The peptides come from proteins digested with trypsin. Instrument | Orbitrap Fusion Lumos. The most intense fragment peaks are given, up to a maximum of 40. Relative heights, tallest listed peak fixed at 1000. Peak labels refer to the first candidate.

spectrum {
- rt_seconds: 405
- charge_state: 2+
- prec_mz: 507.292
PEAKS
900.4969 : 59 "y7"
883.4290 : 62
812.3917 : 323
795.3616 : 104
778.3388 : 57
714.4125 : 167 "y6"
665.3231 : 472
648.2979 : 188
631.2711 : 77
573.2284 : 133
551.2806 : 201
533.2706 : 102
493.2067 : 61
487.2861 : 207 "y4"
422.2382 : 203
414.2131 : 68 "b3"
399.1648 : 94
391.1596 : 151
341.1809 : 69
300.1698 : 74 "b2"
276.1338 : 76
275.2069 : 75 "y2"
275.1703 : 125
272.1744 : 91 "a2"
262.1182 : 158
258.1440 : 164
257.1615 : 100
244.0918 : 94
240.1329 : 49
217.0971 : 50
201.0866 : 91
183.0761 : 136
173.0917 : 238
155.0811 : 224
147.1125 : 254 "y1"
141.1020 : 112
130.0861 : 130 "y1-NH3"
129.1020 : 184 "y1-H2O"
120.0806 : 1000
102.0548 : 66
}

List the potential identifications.
LWNIPDKK (0.99)